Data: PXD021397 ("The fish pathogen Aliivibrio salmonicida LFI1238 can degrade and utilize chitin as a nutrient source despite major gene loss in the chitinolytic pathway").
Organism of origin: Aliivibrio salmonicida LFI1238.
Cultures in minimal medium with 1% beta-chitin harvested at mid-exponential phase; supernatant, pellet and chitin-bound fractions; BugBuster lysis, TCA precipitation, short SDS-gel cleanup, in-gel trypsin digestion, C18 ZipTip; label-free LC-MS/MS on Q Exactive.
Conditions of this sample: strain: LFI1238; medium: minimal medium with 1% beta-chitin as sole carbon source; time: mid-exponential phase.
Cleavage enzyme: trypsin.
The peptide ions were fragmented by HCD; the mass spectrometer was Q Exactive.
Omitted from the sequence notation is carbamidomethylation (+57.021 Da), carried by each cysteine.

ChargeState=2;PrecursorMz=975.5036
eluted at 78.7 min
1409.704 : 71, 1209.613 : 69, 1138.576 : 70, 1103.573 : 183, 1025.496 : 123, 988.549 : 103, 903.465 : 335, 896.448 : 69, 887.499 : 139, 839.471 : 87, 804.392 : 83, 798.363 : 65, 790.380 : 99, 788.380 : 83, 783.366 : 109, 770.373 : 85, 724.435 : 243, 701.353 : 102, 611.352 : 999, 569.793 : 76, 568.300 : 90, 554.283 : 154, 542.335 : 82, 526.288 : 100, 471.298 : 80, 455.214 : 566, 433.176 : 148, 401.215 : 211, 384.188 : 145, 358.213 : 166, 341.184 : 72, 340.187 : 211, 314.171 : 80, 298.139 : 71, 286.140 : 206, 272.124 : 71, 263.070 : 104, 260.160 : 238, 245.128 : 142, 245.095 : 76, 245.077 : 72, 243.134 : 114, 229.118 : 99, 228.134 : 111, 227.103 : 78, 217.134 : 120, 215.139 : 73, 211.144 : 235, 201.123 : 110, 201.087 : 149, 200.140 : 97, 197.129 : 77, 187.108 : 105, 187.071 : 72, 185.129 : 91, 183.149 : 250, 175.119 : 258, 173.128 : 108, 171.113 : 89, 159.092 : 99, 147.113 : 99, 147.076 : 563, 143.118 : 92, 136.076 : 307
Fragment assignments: 147.076 (y1 +Q); 260.160 (y2 +I); 171.113 (b2 +AV); 286.140 (b3 +D); 433.176 (b4 +M[Oxidation]); 790.380 (b7 +PFL); 903.465 (b8 +L); 243.134 (y2-NH3); 839.471 (b8-CH4SO); 143.118 (a2)
Best hit: AVDM[Oxidation]PFLLPIEDVFSIQ - 85%
Chemical formula: C91H140N18O27S
Calculated mass: 1948.9856 Da
Precursor error: +3.6 ppm
Bond coverage: 7 of 16
From protein: Elongation factor Tu (tuf, B6ENS0)
Protein positions: 206-222
Protein's organism: Aliivibrio salmonicida
Residues the ladder does not order: A1-V2, P5-L7, P9-S15